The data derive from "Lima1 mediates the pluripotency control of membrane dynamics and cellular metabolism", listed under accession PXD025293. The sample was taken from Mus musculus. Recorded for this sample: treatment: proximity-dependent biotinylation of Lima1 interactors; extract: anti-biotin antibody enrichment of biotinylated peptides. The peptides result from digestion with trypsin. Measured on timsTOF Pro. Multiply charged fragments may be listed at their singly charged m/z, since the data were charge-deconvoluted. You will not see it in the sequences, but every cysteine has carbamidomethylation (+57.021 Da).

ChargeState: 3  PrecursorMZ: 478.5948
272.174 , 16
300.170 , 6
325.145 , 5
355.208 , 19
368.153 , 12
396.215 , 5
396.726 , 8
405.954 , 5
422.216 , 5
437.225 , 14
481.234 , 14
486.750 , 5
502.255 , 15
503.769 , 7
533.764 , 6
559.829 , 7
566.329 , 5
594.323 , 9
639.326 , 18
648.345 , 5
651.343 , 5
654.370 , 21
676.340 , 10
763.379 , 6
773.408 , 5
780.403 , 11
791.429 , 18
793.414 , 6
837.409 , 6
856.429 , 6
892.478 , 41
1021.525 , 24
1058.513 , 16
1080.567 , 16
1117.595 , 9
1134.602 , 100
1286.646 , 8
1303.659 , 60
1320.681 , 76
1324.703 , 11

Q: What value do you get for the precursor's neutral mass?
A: 1432.763 Da, the result of (m/z minus 1.00728) times 3.

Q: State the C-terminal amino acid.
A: K, lysine.

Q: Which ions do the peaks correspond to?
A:
y3 355.21
y5 654.37
y6 791.43
y6(2+) 396.22
y7 892.48
y8 1021.53
y9 1134.60
y10 1320.68
b2 300.17
b6 780.40
y8-18(2+) 502.26
y10-17 1303.66
a2 272.17
internal ETH 368.15
internal HIW 437.23

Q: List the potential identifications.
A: IWLETHIWHAK
Confidence in the match: 0.99

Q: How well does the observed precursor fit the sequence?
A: Calculated m/z: 478.5945; error: +0.7 ppm.

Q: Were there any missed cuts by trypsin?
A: No.